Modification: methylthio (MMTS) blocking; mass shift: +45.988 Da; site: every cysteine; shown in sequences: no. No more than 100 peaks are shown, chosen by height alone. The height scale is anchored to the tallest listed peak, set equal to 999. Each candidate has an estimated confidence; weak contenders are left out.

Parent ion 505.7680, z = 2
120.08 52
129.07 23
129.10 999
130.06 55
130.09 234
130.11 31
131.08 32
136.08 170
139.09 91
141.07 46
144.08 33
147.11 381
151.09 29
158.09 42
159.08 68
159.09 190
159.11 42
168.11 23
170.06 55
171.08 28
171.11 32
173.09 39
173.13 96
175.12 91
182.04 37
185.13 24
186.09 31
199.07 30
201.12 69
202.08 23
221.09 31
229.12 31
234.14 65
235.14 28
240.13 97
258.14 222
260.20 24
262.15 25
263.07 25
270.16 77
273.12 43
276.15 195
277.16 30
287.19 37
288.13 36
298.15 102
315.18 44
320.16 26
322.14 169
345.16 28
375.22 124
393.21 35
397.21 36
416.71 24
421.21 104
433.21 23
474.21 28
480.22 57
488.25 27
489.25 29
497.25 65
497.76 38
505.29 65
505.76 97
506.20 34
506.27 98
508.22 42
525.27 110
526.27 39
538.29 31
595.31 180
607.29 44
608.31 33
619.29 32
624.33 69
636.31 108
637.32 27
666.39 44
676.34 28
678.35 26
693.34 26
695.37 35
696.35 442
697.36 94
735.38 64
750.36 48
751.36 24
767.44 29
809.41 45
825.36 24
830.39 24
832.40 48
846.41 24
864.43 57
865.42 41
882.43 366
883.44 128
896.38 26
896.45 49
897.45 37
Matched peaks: y1-H2O+ (129.10), y1-NH3+ (130.09), y1-H2O+ M+1 (130.11), int. TG-CO (131.08), immonium Y (136.08), int. TG-H2O (141.07), y1+ (147.11), int. TG (159.08), immonium W (159.09), int. VE-CO (201.12), int. GY (221.09), int. VE (229.12), y2-H2O+ (258.14), y2+ (276.15), y2+ M+1 (277.16), a2+ (287.19), int. WT (288.13), y5++ (298.15), b2+ (315.18), int. GYV (320.16), int. TGY (322.14), int. WTG (345.16), y3+ (375.22), int. TGYV (421.21), y7-NH3++ (433.21), prec-NH3++ (497.25), prec-NH3++ M+1 (497.76), prec++ (505.76), prec++ M+1 (506.27), int. WTGY (508.22), y4+ (538.29), y5+ (595.31), a5+ (608.31), b5-NH3+ (619.29), b5+ (636.31), b5+ M+1 (637.32), y6-H2O+ (678.35), y6+ (696.35), y6+ M+1 (697.36), b6+ (735.38), b7-H2O+ (846.41), b7+ (864.43), y7+ (882.43), y7+ M+1 (883.44)
ID: KWTGYVEK (confidence 99%)
Mods: none | Calculated monoisotopic mass: 1009.5233 Da | Precursor error: -1.8 ppm | Intensity explained: 69% | Cleavages seen: 7 of 7 | Residues whose order the peaks leave open: none

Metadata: The sample under study is from Marchantia polymorpha. The protease here was trypsin. MS instrument: Orbitrap Exploris 480 | fragmentation: HCD.